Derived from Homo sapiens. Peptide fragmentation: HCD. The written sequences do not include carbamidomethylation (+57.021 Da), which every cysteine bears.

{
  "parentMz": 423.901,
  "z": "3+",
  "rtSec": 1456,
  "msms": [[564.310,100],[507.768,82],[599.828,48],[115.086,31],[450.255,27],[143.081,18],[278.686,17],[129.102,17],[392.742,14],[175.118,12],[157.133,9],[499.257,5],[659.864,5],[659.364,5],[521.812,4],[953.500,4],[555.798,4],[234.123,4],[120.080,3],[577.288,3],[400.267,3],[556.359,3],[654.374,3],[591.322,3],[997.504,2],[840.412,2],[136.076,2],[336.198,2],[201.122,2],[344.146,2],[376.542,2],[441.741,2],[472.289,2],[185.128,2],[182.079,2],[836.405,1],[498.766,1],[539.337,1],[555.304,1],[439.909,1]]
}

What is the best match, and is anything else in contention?
1. AAIDDIDRPKR, 0.99

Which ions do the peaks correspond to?
115.086 a2, 143.081 b2, 157.133 int AI-CO, 175.118 y1, 185.128 int AI, 278.686 y4^2, 336.198 y5^2, 344.146 int IDD, 376.542 y9^3, 392.742 y6^2, 400.267 y3, 441.741 y7-NH3^2, 450.255 y7^2, 498.766 y8-H2O^2, 499.257 y8-NH3^2, 507.768 y8^2, 539.337 y4-NH3, 555.304 y9-H2O^2, 555.798 y9-NH3^2, 564.310 y9^2, 599.828 y10^2, 997.504 y8-NH3